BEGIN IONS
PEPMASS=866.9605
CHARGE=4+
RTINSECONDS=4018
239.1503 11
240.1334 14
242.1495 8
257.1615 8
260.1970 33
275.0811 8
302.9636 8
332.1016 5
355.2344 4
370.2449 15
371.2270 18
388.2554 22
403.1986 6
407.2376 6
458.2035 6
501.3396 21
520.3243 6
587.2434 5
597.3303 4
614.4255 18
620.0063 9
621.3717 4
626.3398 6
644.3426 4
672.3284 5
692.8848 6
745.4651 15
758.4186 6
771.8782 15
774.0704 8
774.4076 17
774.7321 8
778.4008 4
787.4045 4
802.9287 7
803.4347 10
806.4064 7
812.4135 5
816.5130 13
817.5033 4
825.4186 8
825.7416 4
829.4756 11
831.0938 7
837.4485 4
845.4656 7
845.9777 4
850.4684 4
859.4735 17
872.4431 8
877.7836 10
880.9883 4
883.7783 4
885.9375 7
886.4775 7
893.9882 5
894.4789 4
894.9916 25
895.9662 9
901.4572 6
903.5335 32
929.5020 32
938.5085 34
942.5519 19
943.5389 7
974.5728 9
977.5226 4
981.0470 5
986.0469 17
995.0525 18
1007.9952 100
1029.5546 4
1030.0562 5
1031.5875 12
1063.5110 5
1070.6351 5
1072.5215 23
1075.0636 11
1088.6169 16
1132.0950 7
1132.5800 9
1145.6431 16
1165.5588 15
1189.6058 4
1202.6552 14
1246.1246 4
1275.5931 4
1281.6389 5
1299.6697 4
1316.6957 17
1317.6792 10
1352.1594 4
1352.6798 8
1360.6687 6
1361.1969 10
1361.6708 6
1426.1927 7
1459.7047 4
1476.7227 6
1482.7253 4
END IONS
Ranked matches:
1. IVGHLTHALKQGEYGLASIC(cam)NGGGGASAMLIQKL | 0.99
PTMs: carbamidomethylation on C20
Theoretical neutral mass: 3463.8068 Da
Share of listed intensity explained: 60%
Bonds covered: 27 of 33
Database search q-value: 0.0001
Precursor neutral mass: 3463.813 Da
Residues whose order the peaks leave open: I1-H4, Q11-E13, K33-L34
Matched peaks: 242.15 (internal IQ); 257.16 (internal KQ); 260.20 (y2); 275.08 (internal C(cam)N); 332.10 (internal C(cam)NG); 355.23 (internal LIQ); 370.24 (y3-H2O); 371.23 (y3-NH3); 388.26 (y3); 403.20 (internal SAML); 407.24 (b4); 501.34 (y4); 520.32 (b5); 614.43 (y5); 621.37 (b6); 692.88 (b13²⁺); 745.47 (y6); 758.42 (b7); 774.07 (b22³⁺); 774.41 (b14²⁺); 802.93 (b15²⁺); 803.43 (b15²⁺ isotope); 816.51 (y7); 829.48 (b8); 831.09 (b25³⁺); 850.47 (b16-H2O²⁺); 859.47 (b16²⁺); 883.78 (b27³⁺); 886.48 (b17-NH3²⁺); 894.99 (b17²⁺); 903.53 (y8); 929.50 (b18-H2O²⁺); 938.51 (b18²⁺); 942.55 (b9); 974.57 (y9); 986.05 (b19-H2O²⁺); 995.05 (b19²⁺); 1031.59 (y10); 1070.64 (b10); 1075.06 (b20²⁺); 1088.62 (y11); 1132.10 (b21²⁺); 1145.64 (y12); 1202.66 (y13); 1246.12 (b25²⁺); 1281.64 (b26²⁺); 1299.67 (y14-NH3); 1316.70 (y14); 1352.16 (b28-NH3²⁺); 1360.67 (b28²⁺); 1426.19 (b29²⁺); 1459.70 (y15-NH3); 1476.72 (y15); 1482.73 (b30²⁺)

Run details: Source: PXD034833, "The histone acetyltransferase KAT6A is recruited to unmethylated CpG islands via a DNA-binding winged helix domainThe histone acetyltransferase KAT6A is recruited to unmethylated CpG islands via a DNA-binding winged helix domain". The biological material was derived from Homo sapiens. Sample conditions: strain: HEK293; material: cells; extract: FLAG immunoprecipitation. Protein digestion was performed with trypsin. Mass spectrometer Q Exactive HF, fragmentation HCD.